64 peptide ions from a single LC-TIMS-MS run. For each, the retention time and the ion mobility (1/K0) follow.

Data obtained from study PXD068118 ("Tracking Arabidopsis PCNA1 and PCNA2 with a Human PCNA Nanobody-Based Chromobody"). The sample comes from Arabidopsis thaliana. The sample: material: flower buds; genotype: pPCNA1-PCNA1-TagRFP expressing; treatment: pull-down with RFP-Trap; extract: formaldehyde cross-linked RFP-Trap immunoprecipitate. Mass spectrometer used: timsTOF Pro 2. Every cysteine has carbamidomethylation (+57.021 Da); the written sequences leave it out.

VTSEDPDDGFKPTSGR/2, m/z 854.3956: 15.4 min, 1/K0 1.054
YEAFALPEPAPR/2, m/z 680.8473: 49.6 min, 1/K0 0.944
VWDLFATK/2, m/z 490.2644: 59.0 min, 1/K0 0.824
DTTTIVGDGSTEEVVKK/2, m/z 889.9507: 22.9 min, 1/K0 1.186
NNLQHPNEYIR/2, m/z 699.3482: 16.8 min, 1/K0 0.960
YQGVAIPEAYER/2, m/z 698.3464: 36.1 min, 1/K0 0.971
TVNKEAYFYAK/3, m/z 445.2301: 19.1 min, 1/K0 0.809
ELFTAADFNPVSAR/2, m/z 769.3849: 59.2 min, 1/K0 0.999
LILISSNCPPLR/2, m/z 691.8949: 53.4 min, 1/K0 0.972
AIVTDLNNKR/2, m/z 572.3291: 16.1 min, 1/K0 0.918
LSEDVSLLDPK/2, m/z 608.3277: 43.4 min, 1/K0 0.942
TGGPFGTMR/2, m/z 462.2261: 24.5 min, 1/K0 0.770
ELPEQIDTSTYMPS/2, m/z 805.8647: 49.8 min, 1/K0 1.037
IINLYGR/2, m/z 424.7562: 30.2 min, 1/K0 0.782
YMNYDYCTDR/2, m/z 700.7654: 19.6 min, 1/K0 0.971
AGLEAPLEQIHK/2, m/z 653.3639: 34.0 min, 1/K0 0.981
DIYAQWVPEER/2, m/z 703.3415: 47.8 min, 1/K0 0.960
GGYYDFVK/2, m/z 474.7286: 32.6 min, 1/K0 0.828
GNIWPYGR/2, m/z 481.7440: 34.5 min, 1/K0 0.815
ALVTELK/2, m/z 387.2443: 25.5 min, 1/K0 0.775
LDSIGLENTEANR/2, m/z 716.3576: 27.6 min, 1/K0 1.029
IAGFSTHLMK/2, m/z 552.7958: 32.8 min, 1/K0 0.918
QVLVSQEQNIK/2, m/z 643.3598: 20.0 min, 1/K0 0.957
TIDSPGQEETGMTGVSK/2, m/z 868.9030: 20.2 min, 1/K0 1.074
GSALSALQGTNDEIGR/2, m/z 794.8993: 38.0 min, 1/K0 1.048
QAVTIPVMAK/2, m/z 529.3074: 39.8 min, 1/K0 0.861
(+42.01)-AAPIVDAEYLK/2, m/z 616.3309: 59.9 min, 1/K0 0.960
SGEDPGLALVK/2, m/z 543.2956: 34.1 min, 1/K0 0.867
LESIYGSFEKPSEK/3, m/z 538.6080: 32.7 min, 1/K0 0.852
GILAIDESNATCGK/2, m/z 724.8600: 34.2 min, 1/K0 1.014
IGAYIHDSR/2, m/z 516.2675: 14.5 min, 1/K0 0.864
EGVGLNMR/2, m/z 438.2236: 23.1 min, 1/K0 0.792
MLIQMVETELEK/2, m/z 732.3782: 69.8 min, 1/K0 1.017
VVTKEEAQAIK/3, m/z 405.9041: 12.5 min, 1/K0 0.763
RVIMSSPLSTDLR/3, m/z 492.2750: 40.3 min, 1/K0 0.784
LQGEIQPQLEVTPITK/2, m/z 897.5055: 50.3 min, 1/K0 1.121
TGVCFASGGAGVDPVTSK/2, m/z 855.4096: 36.0 min, 1/K0 1.089
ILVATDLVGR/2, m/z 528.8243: 46.9 min, 1/K0 0.859
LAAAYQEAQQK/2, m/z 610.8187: 13.8 min, 1/K0 0.904
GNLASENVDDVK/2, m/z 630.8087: 17.7 min, 1/K0 0.947
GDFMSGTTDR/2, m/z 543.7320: 18.2 min, 1/K0 0.875
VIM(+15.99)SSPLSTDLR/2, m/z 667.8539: 35.3 min, 1/K0 0.964
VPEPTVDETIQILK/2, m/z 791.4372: 60.3 min, 1/K0 1.074
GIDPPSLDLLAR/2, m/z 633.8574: 64.4 min, 1/K0 0.957
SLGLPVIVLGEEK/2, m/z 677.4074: 70.5 min, 1/K0 0.948
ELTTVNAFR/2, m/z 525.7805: 31.4 min, 1/K0 0.853
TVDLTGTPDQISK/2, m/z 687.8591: 28.3 min, 1/K0 1.001
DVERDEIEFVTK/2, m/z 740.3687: 34.7 min, 1/K0 1.009
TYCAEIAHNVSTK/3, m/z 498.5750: 17.4 min, 1/K0 0.797
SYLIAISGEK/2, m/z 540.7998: 40.9 min, 1/K0 0.871
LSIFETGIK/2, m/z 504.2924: 51.4 min, 1/K0 0.835
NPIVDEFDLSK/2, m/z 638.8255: 51.0 min, 1/K0 0.926
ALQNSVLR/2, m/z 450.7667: 20.8 min, 1/K0 0.820
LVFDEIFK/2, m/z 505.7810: 67.2 min, 1/K0 0.850
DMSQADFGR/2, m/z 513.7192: 18.3 min, 1/K0 0.832
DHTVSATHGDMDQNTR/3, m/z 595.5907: 11.5 min, 1/K0 0.836
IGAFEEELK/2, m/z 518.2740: 34.1 min, 1/K0 0.875
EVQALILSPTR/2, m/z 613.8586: 44.7 min, 1/K0 0.914
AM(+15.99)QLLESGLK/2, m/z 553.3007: 29.6 min, 1/K0 0.882
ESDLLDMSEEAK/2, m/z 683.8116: 37.4 min, 1/K0 0.963
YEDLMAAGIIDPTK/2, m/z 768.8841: 58.2 min, 1/K0 1.024
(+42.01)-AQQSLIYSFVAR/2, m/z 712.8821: 72.2 min, 1/K0 1.063
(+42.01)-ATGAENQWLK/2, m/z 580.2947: 40.3 min, 1/K0 0.919
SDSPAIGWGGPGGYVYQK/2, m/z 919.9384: 47.0 min, 1/K0 1.099